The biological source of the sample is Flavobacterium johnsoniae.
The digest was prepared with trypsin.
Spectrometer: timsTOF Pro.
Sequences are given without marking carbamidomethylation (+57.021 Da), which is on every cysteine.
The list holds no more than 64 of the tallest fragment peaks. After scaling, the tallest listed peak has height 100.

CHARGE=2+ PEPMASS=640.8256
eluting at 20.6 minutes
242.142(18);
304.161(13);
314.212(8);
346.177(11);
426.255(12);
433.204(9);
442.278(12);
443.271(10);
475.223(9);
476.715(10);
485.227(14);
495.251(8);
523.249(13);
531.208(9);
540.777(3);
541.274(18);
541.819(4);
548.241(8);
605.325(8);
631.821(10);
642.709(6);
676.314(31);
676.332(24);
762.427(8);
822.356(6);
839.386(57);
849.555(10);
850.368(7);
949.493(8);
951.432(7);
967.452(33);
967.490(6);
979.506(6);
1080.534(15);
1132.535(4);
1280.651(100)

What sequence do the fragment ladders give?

A precursor at m/z 640.8256 with charge 2+ means a neutral mass of 1279.637 Da.

With water plus a proton (19.018) as the starting point, the y ladder from the C-terminus reads:
y2 304.161: +285.143 = a gap that could be E + R, or V + W
y3 433.204: +129.043 = E
y4 548.241: +115.037 = D
y5 676.332: +128.091 = K
y6 839.386: +163.054 = Y
y7 967.452: +128.066 = Q
y8 1080.534: +113.082 = L/I
End of the y ladder to MH+: 200.11 = a gap that could be L/I + S, or T + V

b ladder, read from the N-terminal end, beginning with a proton (1.007):
b(n) 314.212: +313.205 = a stretch of undetermined residues
b(n) 605.325: +291.113 = a gap that could be Q + Y

Sequence with mass gaps: {200.11}LQYKDE{285.143}. L = Leu or Ile.

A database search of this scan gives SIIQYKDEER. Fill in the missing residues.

200.11 = SI (calculated 200.116)
285.143 = ER (calculated 285.144)
The peptide's calculated mass is 1279.641 Da.

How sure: 99%
Fragment ions:
304.161,y2
433.204,y3
548.241,y4
676.332,y5
839.386,y6
967.452,y7
1080.534,y8
540.777,y8++
314.212,b3
605.325,b5
531.208,y4-NH3
822.356,y6-NH3
475.223,y7-H2O++
631.821,p-H2O++
1280.651,p